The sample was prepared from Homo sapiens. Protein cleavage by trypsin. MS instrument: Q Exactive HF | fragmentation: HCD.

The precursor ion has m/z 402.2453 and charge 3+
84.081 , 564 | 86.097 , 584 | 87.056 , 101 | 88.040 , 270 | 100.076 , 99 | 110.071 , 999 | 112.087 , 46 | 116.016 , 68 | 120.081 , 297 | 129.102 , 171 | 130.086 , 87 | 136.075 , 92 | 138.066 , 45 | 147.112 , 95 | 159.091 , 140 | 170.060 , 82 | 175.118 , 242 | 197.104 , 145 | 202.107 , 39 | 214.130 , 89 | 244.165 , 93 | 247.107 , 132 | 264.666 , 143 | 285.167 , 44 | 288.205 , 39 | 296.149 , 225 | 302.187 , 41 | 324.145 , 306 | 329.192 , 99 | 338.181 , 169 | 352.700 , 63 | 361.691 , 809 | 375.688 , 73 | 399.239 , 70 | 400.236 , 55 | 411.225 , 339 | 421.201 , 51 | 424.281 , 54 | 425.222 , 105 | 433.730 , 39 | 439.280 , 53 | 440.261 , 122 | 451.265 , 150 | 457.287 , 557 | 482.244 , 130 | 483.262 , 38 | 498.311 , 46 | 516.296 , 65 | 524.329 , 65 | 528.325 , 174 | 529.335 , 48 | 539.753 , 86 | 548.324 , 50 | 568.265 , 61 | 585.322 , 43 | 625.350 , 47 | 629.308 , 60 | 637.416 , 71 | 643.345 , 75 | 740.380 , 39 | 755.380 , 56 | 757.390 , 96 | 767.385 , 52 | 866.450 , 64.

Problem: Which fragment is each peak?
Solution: {"y_1 +R": 175.118, "y_2 +L": 288.205, "y_4 +HV": 524.329, "y_5 +L": 637.416, "y_7++ +PI": 424.281, "a_1": 87.056, "imm K-NH3": 84.081, "imm L/I": 86.097, "imm D": 88.040, "imm H": 110.071, "imm R-NH3": 112.087}

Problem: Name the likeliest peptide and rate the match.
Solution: NKDPILHVLR
Reliability: 95%
Close rivals: none found

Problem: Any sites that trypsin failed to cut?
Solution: Yes; the enzyme missed 1, after K2.